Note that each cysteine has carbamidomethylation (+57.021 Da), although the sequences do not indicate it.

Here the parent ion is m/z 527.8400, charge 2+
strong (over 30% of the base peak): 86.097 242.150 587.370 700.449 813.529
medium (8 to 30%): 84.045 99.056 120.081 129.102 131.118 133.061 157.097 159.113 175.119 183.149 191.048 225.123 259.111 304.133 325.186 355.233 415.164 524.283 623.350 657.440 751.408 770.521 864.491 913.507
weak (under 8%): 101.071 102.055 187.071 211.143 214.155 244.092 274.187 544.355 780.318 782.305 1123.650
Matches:
* LQLLGAK(carb)IR	85%
Cleavages seen: 3 of 8; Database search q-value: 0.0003; From protein: UDP-N-acetylglucosamine 1-carboxyvinyltransferase (murA, Q9HVW7); Organism: Pseudomonas aeruginosa; Measured neutral mass: 1053.665 Da; Residues the ladder does not order: L1-Q2, L4-I8
Peak assignments: 84.045 Q-NH3 immonium | 86.097 L/I immonium | 101.071 Q immonium | 175.119 y1 | 214.155 a2 | 225.123 b2-NH3 | 242.150 b2 | 355.233 b3 | 700.449 y6 | 813.529 y7

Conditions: Sample species: Pseudomonas aeruginosa BWHPSA046. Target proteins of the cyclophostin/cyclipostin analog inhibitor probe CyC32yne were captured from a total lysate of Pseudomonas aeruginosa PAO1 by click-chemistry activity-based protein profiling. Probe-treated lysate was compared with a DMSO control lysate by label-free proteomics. The sample: strain: PAO1; material: total cell lysate; extract: streptavidin enrichment of desthiobiotin-clicked proteins. Protein digestion was performed with trypsin. Acquired on Q Exactive Plus. Processing: isotope clusters collapsed and converted to charge 1; other peaks left as measured.